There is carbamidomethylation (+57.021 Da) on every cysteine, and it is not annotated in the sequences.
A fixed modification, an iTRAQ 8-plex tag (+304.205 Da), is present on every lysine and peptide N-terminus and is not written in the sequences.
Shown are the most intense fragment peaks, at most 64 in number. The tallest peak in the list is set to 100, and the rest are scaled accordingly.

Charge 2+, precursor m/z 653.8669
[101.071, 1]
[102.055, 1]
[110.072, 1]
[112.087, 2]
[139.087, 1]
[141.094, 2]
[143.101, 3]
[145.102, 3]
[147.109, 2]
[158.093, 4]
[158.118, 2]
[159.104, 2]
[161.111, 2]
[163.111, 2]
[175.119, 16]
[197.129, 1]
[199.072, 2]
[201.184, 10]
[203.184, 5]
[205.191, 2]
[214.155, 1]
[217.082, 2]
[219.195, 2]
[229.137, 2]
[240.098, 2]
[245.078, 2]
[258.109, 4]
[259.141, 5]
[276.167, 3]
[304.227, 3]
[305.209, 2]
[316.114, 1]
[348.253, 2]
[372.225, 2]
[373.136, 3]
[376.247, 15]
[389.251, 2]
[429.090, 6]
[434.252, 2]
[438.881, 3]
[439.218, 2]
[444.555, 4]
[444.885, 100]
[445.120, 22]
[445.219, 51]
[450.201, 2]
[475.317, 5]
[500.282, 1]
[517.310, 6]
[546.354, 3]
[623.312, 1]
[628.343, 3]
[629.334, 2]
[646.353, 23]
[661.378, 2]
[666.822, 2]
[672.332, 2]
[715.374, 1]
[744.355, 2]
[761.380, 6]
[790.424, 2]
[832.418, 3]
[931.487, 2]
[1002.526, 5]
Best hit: AVAN(deam)EQLTR, probability 99%
Molecular formula: C48[13C]7H95N16[15N]O19 | Theoretical neutral mass: 1305.7195 Da | Intensity explained: 31% | Backbone bonds with an ion: 8 of 8 | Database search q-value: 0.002 | Neutral mass: 1305.719 Da
Peaks accounted for: y1 = 175.119; y2 = 276.167; y3 = 389.251; y4 = 517.310; y5 = 646.353; y6 = 761.380; y7 = 832.418; y8 = 931.487; b1 = 376.247; b2 = 475.317; b3 = 546.354; b4 = 661.378; b5 = 790.424; y1-NH3 = 158.093; y2-NH3 = 259.141; y3-NH3 = 372.225; y4-NH3 = 500.282; y5-H2O = 628.343; y6-NH3 = 744.355; a1 = 348.253; int. AN(deam)E = 316.114; int. N(deam)EQ = 373.136; immonium Q = 101.071; immonium E = 102.055; immonium R-NH3 = 112.087; whole tag = 305.209

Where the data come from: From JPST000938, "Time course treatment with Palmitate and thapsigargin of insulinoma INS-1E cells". The sample is from Rattus rattus. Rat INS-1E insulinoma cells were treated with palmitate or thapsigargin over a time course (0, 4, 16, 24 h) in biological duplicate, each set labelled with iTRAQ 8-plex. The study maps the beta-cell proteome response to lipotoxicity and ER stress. The sample: material: INS-1E insulinoma cells; strain: INS-1E. Proteins were cut into peptides with trypsin. Mass spectrometer LTQ Orbitrap Velos, fragmentation HCD.